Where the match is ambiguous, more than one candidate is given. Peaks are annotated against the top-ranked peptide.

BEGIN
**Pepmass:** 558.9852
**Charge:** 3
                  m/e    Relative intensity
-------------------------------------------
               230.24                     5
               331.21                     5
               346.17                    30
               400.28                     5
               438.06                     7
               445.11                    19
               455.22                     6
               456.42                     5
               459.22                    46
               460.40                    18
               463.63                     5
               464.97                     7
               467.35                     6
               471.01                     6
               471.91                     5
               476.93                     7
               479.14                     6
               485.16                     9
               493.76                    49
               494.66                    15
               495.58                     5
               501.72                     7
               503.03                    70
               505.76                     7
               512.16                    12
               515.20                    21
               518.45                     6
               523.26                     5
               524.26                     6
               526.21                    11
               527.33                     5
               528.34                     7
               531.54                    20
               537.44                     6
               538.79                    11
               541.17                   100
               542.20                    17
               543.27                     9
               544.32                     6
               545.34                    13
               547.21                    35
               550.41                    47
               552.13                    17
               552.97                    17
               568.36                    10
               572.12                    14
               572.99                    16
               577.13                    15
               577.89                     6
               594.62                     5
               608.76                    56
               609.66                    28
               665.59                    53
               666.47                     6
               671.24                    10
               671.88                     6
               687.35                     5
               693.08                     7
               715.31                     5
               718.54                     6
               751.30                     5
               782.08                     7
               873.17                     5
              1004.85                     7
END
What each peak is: no ion series assigned
Interpretation: no reliable match
Measured neutral mass: 1673.934 Da

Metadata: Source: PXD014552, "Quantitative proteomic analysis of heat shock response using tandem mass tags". organism=Saccharomyces cerevisiae. Experimental condition: run type: fraction series; method: TMT 2-plex, multinotch SPS-MS3, Orbitrap Fusion; fraction: super-fraction 10. Fragment masses are of low resolution, good to about 0.5 m/z.